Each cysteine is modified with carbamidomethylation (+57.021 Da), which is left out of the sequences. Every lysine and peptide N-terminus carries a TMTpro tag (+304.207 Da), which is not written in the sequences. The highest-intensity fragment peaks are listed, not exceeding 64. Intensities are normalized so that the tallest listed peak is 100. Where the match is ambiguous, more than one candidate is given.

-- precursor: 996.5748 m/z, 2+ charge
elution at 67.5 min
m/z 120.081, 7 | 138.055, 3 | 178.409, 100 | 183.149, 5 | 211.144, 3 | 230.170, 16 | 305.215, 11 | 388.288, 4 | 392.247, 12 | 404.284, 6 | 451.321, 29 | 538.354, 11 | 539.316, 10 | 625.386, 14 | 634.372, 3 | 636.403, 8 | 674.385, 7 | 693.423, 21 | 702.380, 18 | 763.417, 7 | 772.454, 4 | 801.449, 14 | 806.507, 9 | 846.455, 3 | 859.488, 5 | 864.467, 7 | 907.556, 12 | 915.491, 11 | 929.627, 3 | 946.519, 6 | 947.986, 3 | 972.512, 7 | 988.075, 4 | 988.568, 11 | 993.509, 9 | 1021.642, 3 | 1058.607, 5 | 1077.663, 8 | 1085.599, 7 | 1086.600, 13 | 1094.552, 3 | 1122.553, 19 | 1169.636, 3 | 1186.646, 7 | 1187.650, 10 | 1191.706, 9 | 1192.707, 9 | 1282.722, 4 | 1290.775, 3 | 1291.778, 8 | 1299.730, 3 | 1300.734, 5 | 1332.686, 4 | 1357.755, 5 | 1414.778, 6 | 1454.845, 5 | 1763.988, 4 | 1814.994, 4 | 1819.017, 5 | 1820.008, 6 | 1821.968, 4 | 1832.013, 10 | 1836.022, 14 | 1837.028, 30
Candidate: SFYVNGLTLGGQK
Est. probability: 99%
Mods: only the fixed ones | Calculated mass: 1991.1337 Da | Mass error: +0.7 ppm | Cleavages seen: 11 of 12 | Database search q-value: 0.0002 | Source protein: Profilin-1 (PFN1, P07737) | Position in protein: 58-70 | Observed mass: 1991.135 Da | Order not shown by the fragments: G11-Q12
Explained peaks: 120.081 (Imm-F), 305.215 (whole tag), 392.247 (b1), 451.321 (y1), 539.316 (b2), 636.403 (y3), 674.385 (a3), 693.423 (y4), 702.380 (b3), 801.449 (b4), 806.507 (y5), 907.556 (y6), 915.491 (b5), 972.512 (b6), 1077.663 (y8), 1085.599 (b7), 1186.646 (b8), 1191.706 (y9), 1192.707 (y9 iso1), 1290.775 (y10), 1299.730 (b9), 1300.734 (b9 iso1)

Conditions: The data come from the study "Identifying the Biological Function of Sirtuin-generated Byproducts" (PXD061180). The sample comes from Homo sapiens. The sample: strain: HCT116; material: cell lysate; extract: soluble fraction after 48-58 °C heat gradient; multiplexed treatments: water control, O-acetyl-ADP-ribose, ADP-ribose, nicotinamide, NAD, AMP (1 mM each). The protein sample was treated with trypsin for digestion. Instrument: Orbitrap Fusion Lumos; fragmentation: HCD.